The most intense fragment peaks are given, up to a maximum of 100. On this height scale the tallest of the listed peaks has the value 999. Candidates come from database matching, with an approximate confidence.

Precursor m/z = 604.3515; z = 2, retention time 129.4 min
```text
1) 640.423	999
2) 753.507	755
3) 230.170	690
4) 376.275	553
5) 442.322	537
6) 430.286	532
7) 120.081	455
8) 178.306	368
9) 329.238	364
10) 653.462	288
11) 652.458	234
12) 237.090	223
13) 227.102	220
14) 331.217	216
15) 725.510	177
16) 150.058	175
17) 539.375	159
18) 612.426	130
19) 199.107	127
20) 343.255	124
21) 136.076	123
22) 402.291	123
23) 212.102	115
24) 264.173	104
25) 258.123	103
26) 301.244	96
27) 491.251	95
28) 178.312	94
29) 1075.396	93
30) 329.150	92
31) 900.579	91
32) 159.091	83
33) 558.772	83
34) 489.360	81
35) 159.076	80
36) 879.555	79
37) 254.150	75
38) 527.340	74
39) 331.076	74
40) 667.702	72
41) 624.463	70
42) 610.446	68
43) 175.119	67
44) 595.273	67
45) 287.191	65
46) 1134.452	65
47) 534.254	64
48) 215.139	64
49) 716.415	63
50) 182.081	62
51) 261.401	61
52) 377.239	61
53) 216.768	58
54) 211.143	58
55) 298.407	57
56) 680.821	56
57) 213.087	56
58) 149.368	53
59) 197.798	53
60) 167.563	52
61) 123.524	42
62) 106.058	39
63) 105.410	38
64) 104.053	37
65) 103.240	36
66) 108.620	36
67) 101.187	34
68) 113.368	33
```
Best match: [TMT6plex]-TVPLLFASM
Certainty: firm
Could also be: nothing close
Modified residues: a TMT 6/10/11-plex tag on the N-terminus; Chemical formula: C54[13C]4H95N10[15N]O14S; Theoretical neutral mass: 1206.6885 Da; Precursor mass error: -0.1 ppm; Bonds covered: 8 of 8; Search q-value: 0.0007; From protein: Long-chain fatty acid transport protein 4 (Slc27a4, Q91VE0); Residues: 75-83; Species: Mus musculus; Neutral mass: 1206.688 Da
Peaks accounted for: 104.053 is immonium M | 120.081 is immonium F | 150.058 is y1 | 230.170 is intact tag | 237.090 is y2 | 331.217 is b1 | 402.291 is a2 | 430.286 is b2 | 527.340 is b3 | 612.426 is a4 | 640.423 is b4 | 725.510 is a5 | 753.507 is b5 | 900.579 is b6

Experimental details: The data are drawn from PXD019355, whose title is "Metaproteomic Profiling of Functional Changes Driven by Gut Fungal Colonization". The sample originates from Mus musculus. The sample: material: jejunal tissue. Protease used: trypsin. Which instrument and fragmentation? Orbitrap Fusion Lumos and HCD.